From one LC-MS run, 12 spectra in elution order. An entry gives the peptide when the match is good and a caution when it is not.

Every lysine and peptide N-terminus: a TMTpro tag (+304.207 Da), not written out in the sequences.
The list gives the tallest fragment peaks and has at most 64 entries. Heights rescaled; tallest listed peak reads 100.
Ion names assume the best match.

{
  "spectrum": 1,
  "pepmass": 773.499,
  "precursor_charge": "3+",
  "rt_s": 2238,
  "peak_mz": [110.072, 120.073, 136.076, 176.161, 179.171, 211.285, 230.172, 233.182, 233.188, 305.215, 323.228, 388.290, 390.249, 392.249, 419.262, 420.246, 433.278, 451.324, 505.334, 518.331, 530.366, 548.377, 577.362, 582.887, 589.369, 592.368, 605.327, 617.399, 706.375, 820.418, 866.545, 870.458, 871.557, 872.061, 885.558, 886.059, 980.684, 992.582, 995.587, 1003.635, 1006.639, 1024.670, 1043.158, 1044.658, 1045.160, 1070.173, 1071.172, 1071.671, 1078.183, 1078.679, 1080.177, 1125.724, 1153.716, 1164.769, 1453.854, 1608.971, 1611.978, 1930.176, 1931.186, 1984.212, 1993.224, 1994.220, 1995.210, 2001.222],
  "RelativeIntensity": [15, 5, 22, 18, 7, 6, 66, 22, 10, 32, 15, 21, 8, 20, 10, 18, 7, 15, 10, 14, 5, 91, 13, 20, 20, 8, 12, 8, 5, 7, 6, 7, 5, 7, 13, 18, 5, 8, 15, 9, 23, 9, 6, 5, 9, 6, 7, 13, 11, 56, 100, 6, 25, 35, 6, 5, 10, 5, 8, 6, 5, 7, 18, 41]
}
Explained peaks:
- 305.215: tag ion
- 392.249: b1
- 451.324: y1
- 505.334: b2
- 530.366: y2-H2O
- 548.377: y2
- 577.362: b5²⁺
- 582.887: y5²⁺
- 592.368: b3
- 617.399: internal PSK
- 885.558: b8²⁺
- 886.059: b8²⁺+i
- 980.684: y3
- 1024.670: b4
- 1125.724: a5
- 1153.716: b5
- 1164.769: y5
Proposed peptide: SLSKEPSKPK isolated at M+1 - very high, 99%
Explained intensity: 32%; Cleavages seen: 8 of 9; Order taken from the database: P6-S7

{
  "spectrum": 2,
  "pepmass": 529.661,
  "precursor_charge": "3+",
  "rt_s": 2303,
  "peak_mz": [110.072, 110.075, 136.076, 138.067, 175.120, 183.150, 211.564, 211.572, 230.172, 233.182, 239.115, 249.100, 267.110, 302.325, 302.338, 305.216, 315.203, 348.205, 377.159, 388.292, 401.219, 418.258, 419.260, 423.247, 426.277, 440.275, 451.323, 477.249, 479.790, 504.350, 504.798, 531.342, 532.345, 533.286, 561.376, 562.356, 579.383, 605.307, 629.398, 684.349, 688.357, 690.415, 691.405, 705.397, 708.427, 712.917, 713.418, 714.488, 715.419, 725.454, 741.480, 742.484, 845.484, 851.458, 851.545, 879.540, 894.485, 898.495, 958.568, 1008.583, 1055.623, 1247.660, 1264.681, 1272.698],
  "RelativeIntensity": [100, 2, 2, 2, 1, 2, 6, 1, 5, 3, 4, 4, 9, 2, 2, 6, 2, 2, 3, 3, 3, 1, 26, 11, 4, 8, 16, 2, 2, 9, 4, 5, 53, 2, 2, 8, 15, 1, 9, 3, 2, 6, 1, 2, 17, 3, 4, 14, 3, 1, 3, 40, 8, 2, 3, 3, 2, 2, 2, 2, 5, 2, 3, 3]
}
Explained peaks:
- 110.072: imm(H)
- 239.115: internal HE-CO
- 249.100: internal HE-H2O
- 267.110: internal HE
- 305.216: tag ion
- 348.205: internal PLH
- 419.260: b1
- 423.247: y4²⁺
- 440.275: b5²⁺
- 451.323: y1
- 477.249: internal PLHE
- 479.790: y5²⁺
- 504.350: a2
- 504.798: b6²⁺
- 532.345: b2
- 561.376: y2-H2O
- 562.356: y2-NH3
- 579.383: y2
- 605.307: internal PLHEQ
- 629.398: b3
- 690.415: y3-H2O
- 691.405: y3-NH3
- 708.427: y3
- 714.488: a4
- 725.454: b4-NH3
- 742.484: b4
- 845.484: y4
- 851.545: a5
- 879.540: b5
- 958.568: y5
- 1008.583: b6
- 1055.623: y6
Proposed peptide: NLPLHEQK - very high, 99%
Explained intensity: 82%; Cleavages seen: 7 of 7; Termini: one end was not made by the enzyme; Order taken from the database: none

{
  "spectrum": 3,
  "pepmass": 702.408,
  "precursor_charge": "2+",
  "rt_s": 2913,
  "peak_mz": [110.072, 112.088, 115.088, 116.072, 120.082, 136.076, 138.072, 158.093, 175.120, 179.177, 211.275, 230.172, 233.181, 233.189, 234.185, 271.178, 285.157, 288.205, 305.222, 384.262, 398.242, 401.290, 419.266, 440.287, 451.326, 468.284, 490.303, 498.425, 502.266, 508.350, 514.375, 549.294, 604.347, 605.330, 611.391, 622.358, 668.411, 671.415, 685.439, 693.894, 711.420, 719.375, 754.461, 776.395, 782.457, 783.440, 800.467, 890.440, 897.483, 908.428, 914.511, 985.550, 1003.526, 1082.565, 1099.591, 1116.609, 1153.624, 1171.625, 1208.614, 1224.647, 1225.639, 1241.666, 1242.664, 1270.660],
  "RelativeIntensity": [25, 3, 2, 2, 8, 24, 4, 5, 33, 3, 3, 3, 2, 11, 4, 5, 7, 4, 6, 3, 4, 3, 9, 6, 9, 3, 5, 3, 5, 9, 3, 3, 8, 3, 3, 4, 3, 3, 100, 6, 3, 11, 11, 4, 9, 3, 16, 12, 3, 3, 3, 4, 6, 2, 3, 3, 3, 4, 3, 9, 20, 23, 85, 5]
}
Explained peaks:
- 112.088: imm(R-NH3)
- 158.093: y1-NH3
- 175.120: y1
- 271.178: y2-NH3
- 285.157: internal GNL
- 288.205: y2
- 384.262: y3-NH3
- 398.242: internal GNLL
- 401.290: y3
- 419.266: b1
- 490.303: b2
- 514.375: y4
- 604.347: b3
- 611.391: y5-NH3
- 668.411: y6-NH3
- 685.439: y6
- 693.894: precursor-NH3²⁺
- 719.375: b4
- 776.395: b5
- 783.440: y7-NH3
- 800.467: y7
- 890.440: b6
- 897.483: y8-NH3
- 914.511: y8
- 985.550: y9
- 1003.526: b7
- 1099.591: b8-NH3
- 1116.609: b8
Proposed peptide: NANN[+0.9840]GNLLLR - very high, 99%
Explained intensity: 45%; Cleavages seen: 9 of 9; Order taken from the database: none

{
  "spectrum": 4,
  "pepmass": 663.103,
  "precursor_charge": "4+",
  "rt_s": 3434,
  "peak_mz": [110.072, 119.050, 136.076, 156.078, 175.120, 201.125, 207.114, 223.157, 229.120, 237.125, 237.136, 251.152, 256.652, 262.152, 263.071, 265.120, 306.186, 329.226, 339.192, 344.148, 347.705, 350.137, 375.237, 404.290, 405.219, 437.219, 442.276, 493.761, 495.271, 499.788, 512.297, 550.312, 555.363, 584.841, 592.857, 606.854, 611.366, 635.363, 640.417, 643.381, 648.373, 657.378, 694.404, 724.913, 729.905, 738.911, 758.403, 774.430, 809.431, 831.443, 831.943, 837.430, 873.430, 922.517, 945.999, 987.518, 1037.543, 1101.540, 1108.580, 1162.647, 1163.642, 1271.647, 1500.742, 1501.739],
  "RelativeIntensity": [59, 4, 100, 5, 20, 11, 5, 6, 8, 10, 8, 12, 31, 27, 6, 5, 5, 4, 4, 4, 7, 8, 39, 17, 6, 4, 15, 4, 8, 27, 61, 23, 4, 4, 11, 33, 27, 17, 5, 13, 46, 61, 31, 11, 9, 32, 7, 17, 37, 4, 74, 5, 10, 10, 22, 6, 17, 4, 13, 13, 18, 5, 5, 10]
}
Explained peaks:
- 110.072: imm(H)
- 136.076: imm(Y)
- 175.120: y1
- 201.125: internal LS
- 223.157: internal HL-CO
- 229.120: internal DL
- 237.125: internal TY-CO
- 237.136: internal VH
- 251.152: internal HL
- 256.652: y4²⁺
- 262.152: y2
- 263.071: internal DM[+15.9949]
- 265.120: internal TY
- 306.186: y5²⁺
- 329.226: b3²⁺
- 344.148: internal DLD
- 350.137: internal YAD
- 375.237: y3
- 404.290: b1
- 405.219: y7-CH4SO²⁺
- 437.219: y7²⁺
- 442.276: b5²⁺
- 493.761: y8²⁺
- 495.271: y4-NH3
- 499.788: b6²⁺
- 512.297: y4
- 550.312: b7²⁺
- 606.854: b8²⁺
- 611.366: y5
- 640.417: b3-NH3
- 648.373: b9-H2O²⁺
- 657.378: b9²⁺
- 694.404: y6-CH4SO
- 729.905: b10-H2O²⁺
- 738.911: b10²⁺
- 758.403: y6
- 774.430: b11²⁺
- 809.431: y7-CH4SO
- 831.943: b12²⁺
- 873.430: y7
- 922.517: y8-CH4SO
- 945.999: b14²⁺
- 1037.543: y9-CH4SO
- 1101.540: y9
- 1108.580: y10-CH4SO
- 1271.647: y11-CH4SO
Proposed peptide: VPRPEDTLTYADLDM[+15.9949]VHLSR isolated at M+1 - very high, 99%
Explained intensity: 87%; Cleavages seen: 17 of 19; Order taken from the database: P2-R3, P4-E5

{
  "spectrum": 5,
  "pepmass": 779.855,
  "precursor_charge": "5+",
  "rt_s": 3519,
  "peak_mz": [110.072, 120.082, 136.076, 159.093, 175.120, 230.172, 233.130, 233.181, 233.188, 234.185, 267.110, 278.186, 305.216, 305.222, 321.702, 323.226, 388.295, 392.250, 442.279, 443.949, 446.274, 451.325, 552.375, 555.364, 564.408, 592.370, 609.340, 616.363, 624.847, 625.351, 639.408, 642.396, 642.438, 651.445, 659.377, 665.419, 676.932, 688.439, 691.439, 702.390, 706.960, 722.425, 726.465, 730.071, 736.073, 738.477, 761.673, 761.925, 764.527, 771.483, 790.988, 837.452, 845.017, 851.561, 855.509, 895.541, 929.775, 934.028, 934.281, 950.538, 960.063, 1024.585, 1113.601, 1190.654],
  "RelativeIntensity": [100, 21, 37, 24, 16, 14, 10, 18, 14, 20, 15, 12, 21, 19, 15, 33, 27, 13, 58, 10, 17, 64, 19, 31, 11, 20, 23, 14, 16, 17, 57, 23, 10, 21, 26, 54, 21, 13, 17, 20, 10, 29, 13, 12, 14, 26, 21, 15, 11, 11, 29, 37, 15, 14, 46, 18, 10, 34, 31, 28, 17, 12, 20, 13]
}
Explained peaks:
- 110.072: imm(H)
- 120.082: imm(F)
- 267.110: internal EH
- 305.216: tag ion
- 392.250: b1
- 451.325: y1
- 552.375: y2
- 592.370: b3
- 616.363: b11³⁺
- 639.408: y3
- 642.438: y6²⁺
- 659.377: b12³⁺
- 676.932: b7²⁺
- 691.439: b4
- 702.390: b13³⁺
- 706.960: y7²⁺
- 726.465: b8²⁺
- 736.073: b14³⁺
- 738.477: y4
- 771.483: y8²⁺
- 790.988: b9²⁺
- 845.017: y9²⁺
- 851.561: y5
- 855.509: b10²⁺
- 895.541: y10²⁺
- 960.063: y11²⁺
- 1024.585: y12²⁺
Proposed peptide: SVTVTQKVEEHEETFEEKLVSTK isolated at M+1 - very high, 99%
Explained intensity: 45%; Cleavages seen: 19 of 22; Order taken from the database: V2-T3, T5-K7

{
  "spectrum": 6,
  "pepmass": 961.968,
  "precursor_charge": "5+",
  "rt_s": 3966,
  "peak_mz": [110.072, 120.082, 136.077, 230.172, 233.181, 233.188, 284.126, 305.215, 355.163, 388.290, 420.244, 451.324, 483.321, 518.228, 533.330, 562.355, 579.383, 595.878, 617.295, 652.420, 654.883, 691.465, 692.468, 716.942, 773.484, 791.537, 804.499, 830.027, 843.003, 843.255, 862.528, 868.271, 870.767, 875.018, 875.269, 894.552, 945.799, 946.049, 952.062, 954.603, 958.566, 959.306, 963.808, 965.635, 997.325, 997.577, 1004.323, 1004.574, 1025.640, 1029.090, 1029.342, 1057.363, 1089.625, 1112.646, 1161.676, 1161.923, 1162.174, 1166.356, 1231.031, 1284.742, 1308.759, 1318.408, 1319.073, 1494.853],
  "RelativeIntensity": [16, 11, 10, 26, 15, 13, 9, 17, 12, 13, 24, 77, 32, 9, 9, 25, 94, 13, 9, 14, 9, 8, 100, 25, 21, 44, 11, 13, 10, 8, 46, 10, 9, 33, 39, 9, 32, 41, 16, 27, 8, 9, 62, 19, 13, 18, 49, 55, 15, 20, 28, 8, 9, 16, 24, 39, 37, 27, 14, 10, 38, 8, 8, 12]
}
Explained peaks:
- 136.077: imm(Y)
- 284.126: internal PGE
- 305.215: tag ion
- 355.163: internal PGEA
- 420.244: b1
- 451.324: y1
- 483.321: b3²⁺
- 518.228: internal PGEAY
- 533.330: b2
- 562.355: y2-NH3
- 579.383: y2
- 595.878: b5²⁺
- 617.295: internal PGEAYV
- 652.420: b6²⁺
- 654.883: y9²⁺
- 692.468: y3
- 716.942: b7²⁺
- 773.484: b8²⁺
- 791.537: y4
- 830.027: b9²⁺
- 894.552: b10²⁺
- 952.062: b11²⁺
- 954.603: y5
- 965.635: b3
- 1025.640: y6
- 1166.356: b19³⁺
- 1308.759: y9
Proposed peptide: DIKPQLELIEDEEKLKETQPGEAYVIQK isolated at M+1 - high, 85%; else DIKPQLELIEDEEKLKETQ[+0.9840]PGEAYVIQK - very low, 10%
Either deamidation, or the instrument picked a heavier isotope.
Explained intensity: 48%; Cleavages seen: 17 of 27; Order taken from the database: P4-Q5, E12-Q19, P20-E22

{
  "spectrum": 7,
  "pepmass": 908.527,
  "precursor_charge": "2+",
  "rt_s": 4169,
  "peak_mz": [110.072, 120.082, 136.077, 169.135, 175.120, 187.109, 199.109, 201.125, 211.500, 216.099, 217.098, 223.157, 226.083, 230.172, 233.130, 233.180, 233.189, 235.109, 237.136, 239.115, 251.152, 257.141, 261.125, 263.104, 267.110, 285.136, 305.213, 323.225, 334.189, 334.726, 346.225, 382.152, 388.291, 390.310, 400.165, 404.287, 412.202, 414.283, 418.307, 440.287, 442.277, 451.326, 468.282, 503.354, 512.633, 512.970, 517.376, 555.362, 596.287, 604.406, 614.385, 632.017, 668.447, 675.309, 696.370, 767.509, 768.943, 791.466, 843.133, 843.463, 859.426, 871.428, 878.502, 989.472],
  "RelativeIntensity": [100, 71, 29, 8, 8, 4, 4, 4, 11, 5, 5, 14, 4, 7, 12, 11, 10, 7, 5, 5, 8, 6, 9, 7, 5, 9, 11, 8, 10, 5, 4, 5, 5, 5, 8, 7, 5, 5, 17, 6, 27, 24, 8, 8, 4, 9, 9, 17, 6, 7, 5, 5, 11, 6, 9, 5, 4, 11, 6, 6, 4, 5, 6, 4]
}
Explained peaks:
- 120.082: imm(F)
- 390.310: a1
- 418.307: b1
- 451.326: y1
- 517.376: b2
- 604.406: b3
- 791.466: y4
- 878.502: y5
Proposed peptide: LVSWFSPNEK isolated at M+1 - moderate, 75%

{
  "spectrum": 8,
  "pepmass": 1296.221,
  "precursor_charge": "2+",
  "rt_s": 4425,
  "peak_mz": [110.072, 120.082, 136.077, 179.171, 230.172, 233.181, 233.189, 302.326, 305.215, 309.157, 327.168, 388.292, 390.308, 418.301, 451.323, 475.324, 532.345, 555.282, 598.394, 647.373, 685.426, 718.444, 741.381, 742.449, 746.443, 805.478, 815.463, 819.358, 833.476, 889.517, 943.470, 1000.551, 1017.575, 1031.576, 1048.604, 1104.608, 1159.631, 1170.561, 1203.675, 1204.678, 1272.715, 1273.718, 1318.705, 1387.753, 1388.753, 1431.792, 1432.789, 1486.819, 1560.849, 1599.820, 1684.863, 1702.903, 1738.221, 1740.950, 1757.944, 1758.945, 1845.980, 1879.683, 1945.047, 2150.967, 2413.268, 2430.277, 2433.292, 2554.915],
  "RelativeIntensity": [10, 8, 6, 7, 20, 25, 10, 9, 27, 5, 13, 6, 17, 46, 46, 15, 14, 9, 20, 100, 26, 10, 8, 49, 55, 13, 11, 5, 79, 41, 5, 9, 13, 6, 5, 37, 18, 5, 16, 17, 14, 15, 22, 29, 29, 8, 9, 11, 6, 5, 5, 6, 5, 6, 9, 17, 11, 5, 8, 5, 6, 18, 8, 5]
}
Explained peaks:
- 120.082: imm(F)
- 305.215: tag ion
- 309.157: internal PTQ-H2O
- 327.168: internal PTQ
- 390.308: a1
- 418.301: b1
- 451.323: y1
- 475.324: b2
- 532.345: b3
- 555.282: internal PTQID
- 598.394: y2
- 647.373: b4
- 685.426: y3
- 718.444: a5
- 742.449: y4
- 746.443: b5
- 805.478: a6
- 815.463: b6-H2O
- 833.476: b6
- 889.517: y5
- 1000.551: y6-NH3
- 1017.575: y6
- 1031.576: b8
- 1104.608: y7
- 1159.631: b9
- 1203.675: y8
- 1204.678: y8+i
- 1272.715: b10
- 1273.718: b10+i
- 1318.705: y9
- 1387.753: b11
- 1388.753: b11+i
- 1431.792: y10
- 1432.789: y10+i
- 1486.819: b12
- 1757.944: y13
- 1758.945: y13+i
Proposed peptide: LGGDVSPTQIDVSQFGSFK isolated at M+1 - very high, 99%
Explained intensity: 80%; Cleavages seen: 17 of 18; Order taken from the database: P7-T8

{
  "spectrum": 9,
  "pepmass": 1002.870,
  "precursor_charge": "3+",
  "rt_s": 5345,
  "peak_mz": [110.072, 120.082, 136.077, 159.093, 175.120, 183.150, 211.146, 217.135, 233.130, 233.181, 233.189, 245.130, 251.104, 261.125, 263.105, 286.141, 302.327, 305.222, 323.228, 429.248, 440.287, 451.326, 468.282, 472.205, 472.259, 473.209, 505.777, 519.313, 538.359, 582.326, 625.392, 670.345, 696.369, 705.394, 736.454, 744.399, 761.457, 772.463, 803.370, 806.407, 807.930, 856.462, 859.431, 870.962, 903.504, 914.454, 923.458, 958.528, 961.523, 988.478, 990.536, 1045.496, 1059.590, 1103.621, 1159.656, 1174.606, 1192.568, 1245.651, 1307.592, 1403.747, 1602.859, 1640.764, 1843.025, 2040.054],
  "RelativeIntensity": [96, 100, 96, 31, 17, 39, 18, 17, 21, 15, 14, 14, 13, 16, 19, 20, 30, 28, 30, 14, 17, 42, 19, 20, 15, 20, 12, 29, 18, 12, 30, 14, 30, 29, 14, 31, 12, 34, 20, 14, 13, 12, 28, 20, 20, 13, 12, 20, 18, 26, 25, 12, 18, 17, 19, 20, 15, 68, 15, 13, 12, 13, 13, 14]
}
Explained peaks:
- 110.072: imm(H)
- 120.082: imm(F)
- 136.077: imm(Y)
- 217.135: internal PF-CO
- 245.130: internal PF
- 440.287: a1
- 451.326: y1
- 468.282: b1
- 538.359: y2
- 625.392: y3
- 744.399: b3
- 772.463: y4
- 903.504: y5
- 958.528: b5
- 990.536: y6
- 1103.621: y7
- 1174.606: b7
- 1245.651: b8
- 1403.747: y9
- 1602.859: b11
Proposed peptide: YFEITSEAPFLHYLSMFSSK isolated at M+1 - very high, 99%
Explained intensity: 46%; Cleavages seen: 13 of 19; Order taken from the database: F2-E3, I4-T5, S6-E7, P9-L11, H12-Y13

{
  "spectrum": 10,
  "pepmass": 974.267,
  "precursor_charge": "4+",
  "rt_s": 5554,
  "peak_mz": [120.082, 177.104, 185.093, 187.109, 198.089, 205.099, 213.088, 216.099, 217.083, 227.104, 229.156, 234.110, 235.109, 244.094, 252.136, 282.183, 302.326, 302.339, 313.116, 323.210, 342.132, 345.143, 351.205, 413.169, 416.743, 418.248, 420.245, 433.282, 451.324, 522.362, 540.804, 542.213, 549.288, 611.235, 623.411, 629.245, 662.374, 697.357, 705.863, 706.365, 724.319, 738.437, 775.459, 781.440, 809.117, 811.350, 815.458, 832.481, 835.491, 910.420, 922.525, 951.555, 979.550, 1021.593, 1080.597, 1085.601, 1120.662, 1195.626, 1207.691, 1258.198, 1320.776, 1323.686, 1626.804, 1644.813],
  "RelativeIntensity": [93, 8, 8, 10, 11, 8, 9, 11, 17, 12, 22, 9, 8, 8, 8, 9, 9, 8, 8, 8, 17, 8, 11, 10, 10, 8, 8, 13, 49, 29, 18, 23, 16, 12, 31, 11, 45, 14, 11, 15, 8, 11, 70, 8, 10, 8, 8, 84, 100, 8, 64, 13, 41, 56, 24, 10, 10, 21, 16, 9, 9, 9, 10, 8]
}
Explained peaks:
- 120.082: imm(F)
- 177.104: internal GF-CO
- 185.093: internal SP
- 187.109: internal SV
- 198.089: internal QS-H2O
- 205.099: internal GF
- 213.088: internal PD
- 216.099: internal QS
- 217.083: internal TD
- 227.104: internal PE
- 235.109: internal SF
- 244.094: internal DQ
- 342.132: internal PED
- 345.143: internal TDQ
- 413.169: internal PEDA
- 418.248: y5²⁺
- 420.245: b1
- 451.324: y1
- 522.362: y2
- 542.213: internal PEDAE
- 549.288: b2
- 623.411: y3
- 629.245: internal PEDAES
- 662.374: b3
- 738.437: y4
- 775.459: b4
- 832.481: b5
- 835.491: y5
- 922.525: y6
- 951.555: a6
- 979.550: b6
- 1021.593: y7
- 1080.597: b7
- 1120.662: y8
- 1195.626: b8
- 1207.691: y9
- 1320.776: y10
- 1323.686: b9
- 1626.804: b12-H2O
- 1644.813: b12
Proposed peptide: DELLGFTDQSFSPEDAESLSVLSVVSPDTAK isolated at M+2 - very high, 99%
Explained intensity: 80%; Cleavages seen: 20 of 30; Order taken from the database: S10-S12, P13-V21

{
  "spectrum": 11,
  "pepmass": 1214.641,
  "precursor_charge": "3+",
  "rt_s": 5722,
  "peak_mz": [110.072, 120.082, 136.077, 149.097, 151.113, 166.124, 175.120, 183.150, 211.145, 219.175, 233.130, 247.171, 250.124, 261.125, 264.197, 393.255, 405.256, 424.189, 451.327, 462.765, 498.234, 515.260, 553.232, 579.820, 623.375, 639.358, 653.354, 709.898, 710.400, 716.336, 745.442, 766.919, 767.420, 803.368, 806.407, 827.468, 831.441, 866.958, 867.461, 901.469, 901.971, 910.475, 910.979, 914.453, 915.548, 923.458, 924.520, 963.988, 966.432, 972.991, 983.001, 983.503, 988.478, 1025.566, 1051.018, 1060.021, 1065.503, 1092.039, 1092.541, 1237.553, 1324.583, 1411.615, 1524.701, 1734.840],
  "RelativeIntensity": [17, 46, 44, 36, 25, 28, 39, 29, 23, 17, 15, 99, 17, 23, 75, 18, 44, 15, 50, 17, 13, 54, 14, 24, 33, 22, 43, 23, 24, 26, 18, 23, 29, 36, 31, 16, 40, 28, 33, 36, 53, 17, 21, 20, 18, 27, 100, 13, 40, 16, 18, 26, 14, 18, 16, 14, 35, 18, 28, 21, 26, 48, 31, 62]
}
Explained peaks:
- 110.072: imm(H)
- 120.082: imm(F)
- 136.077: imm(Y)
- 451.327: y1
- 462.765: y6²⁺
- 579.820: b8²⁺
- 623.375: y3
- 653.354: b9²⁺
- 709.898: b10²⁺
- 710.400: b10²⁺+i
- 745.442: b4
- 766.919: b11²⁺
- 767.420: b11²⁺+i
- 827.468: y5
- 831.441: b12²⁺
- 866.958: b13²⁺
- 867.461: b13²⁺+i
- 901.469: b14-H2O²⁺
- 901.971: b14-NH3²⁺
- 910.475: b14²⁺
- 910.979: y14²⁺
- 915.548: b6
- 924.520: y6
- 983.001: b15-H2O²⁺
- 983.503: b15-NH3²⁺
- 1025.566: y7
- 1092.039: b17-H2O²⁺
- 1092.541: b17-NH3²⁺
Proposed peptide: GVFHGIENFINEASYMSILGMTPGFGDK isolated at M+2 - very high, 99%
Explained intensity: 44%; Cleavages seen: 14 of 27; Order taken from the database: G1-H4, G5-I6, E7-N8, Y15-M21, G24-F25, G26-D27

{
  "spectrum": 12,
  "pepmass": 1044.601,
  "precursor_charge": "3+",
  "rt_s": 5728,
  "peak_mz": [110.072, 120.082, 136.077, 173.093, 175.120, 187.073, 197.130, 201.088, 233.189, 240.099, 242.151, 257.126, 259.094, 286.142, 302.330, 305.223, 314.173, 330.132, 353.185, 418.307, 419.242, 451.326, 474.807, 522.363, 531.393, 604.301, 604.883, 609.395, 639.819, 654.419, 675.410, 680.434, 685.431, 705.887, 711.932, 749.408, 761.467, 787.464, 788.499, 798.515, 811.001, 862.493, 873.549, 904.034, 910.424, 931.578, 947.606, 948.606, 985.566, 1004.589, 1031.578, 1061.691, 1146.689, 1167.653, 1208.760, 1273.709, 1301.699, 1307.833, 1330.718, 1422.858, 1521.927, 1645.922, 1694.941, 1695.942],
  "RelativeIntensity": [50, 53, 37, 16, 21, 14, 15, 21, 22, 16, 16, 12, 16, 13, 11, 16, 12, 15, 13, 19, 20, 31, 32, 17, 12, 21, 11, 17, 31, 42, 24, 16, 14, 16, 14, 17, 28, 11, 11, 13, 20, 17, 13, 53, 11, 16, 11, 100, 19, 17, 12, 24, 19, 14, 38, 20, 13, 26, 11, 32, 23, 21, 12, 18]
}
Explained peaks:
- 110.072: imm(H)
- 120.082: imm(F)
- 136.077: imm(Y)
- 418.307: b1
- 451.326: y1
- 531.393: b2
- 685.431: y3
- 798.515: y4
- 873.549: b5
- 1004.589: b6
- 1167.653: b7
- 1330.718: b8
Proposed peptide: IIIDNMYYPVTLDVLHQIFSK isolated at M+1 - high, 90%
Explained intensity: 21%; Cleavages seen: 9 of 20; Order taken from the database: I3-N5, P9-Q17, F19-S20

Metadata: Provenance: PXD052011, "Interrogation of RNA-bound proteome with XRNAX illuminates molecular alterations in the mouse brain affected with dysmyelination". This one is from Mus musculus. Sample details: material: whole brain. The proteins had been digested by trypsin. Note that the data were acquired on Q Exactive HF-X with HCD fragmentation.